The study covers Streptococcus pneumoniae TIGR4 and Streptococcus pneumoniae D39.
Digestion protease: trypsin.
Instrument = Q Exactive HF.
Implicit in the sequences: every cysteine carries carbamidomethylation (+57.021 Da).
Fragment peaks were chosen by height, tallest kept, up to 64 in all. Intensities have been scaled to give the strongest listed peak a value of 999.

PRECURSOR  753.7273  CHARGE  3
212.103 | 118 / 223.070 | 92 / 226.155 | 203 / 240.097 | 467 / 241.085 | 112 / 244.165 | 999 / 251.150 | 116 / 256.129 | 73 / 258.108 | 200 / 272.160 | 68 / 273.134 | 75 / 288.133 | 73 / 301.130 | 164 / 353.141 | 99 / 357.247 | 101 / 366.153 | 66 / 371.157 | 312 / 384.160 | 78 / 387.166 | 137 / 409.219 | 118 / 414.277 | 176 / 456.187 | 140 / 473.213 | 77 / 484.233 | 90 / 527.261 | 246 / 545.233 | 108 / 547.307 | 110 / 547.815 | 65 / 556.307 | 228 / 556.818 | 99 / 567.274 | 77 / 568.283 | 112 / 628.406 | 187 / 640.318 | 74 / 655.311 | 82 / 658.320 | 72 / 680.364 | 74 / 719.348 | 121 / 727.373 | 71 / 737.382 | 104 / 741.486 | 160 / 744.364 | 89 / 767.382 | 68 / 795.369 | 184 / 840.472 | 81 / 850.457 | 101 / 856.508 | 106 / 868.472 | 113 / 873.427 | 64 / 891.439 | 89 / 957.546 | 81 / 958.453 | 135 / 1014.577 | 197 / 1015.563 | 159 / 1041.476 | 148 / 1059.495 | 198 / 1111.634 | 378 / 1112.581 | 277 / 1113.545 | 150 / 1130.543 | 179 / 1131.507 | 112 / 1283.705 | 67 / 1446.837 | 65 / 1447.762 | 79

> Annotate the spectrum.
244.165 -> y2; 357.247 -> y3; 414.277 -> y4; 628.406 -> y6; 741.486 -> y7; 856.508 -> y8; 957.546 -> y9; 1014.577 -> y10; 1111.634 -> y11; 1283.705 -> y13; 258.108 -> b2; 226.155 -> y2-H2O; 547.307 -> y11-H2O++; 547.815 -> y11-NH3++; 240.097 -> b2-H2O; 241.085 -> b2-NH3; 387.166 -> b3-H2O; 545.233 -> b5-H2O; 658.320 -> b6-H2O; 795.369 -> b7-H2O; 958.453 -> b8-H2O; 1059.495 -> b9-H2O; 1131.507 -> b10-NH3; 251.150 -> internal-LH; 256.129 -> internal-PGT; 272.160 -> internal-SAL; 273.134 -> internal-HY-CO; 301.130 -> internal-HY; 371.157 -> internal-PGTD; 409.219 -> internal-SALH; 473.213 -> internal-HYTA

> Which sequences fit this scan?
EQFSALHYTAPGTDLTLGLPK
Probability: 0.99

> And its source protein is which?
Aminopeptidase PepS (pepS, A0A0H2ZQA9, Streptococcus pneumoniae), residues 208 to 228.

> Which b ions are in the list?
b2.

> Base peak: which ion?
The ion at m/z 244.165 is y2, corresponding to the last 2 residues (PK), charge 1+.

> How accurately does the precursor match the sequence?
The mass error is +0.8 ppm, as the calculated m/z is 753.7267.